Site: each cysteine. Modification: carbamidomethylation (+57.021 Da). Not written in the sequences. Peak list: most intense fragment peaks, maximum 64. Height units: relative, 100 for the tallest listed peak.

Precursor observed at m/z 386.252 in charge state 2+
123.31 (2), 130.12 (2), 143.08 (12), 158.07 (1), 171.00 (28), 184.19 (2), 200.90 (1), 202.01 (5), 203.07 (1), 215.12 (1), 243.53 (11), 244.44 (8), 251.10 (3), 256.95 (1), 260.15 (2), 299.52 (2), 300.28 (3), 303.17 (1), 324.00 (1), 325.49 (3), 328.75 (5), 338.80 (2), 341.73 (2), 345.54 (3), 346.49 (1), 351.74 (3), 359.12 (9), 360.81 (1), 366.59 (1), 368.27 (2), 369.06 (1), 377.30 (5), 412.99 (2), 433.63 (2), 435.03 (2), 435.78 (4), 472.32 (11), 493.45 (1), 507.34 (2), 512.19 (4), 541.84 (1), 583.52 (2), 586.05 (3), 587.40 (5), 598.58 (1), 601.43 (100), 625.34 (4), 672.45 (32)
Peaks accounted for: 260.15 y2 +LK, 359.12 y3 +V, 472.32 y4 +I, 601.43 y5 +E, 672.45 y6 +A, 171.00 b2 +VA, 300.28 b3 +E, 412.99 b4 +I, 512.19 b5 +V, 625.34 b6 +L, 143.08 a2, 377.30 precursor-18^2+
Hits:
1. VAEIVLK (prob. 99%)
PTMs: none
Molecular formula: C36H66N8O10
Theoretical neutral mass: 770.4902 Da
Matched intensity: 70%
Backbone bonds with an ion: 6 of 6
Precursor neutral mass: 770.489 Da
Order not fixed by the main ion series: none

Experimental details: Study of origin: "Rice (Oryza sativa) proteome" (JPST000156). Sample origin: Oryza sativa. Experimental condition: material: undifferentiated cultured cells; extract: tryptic digest; fraction: SCX flow-through. Proteolysis was carried out with trypsin. Instrument: LTQ Orbitrap, CID. Expect fragment mass errors of up to 0.5 m/z.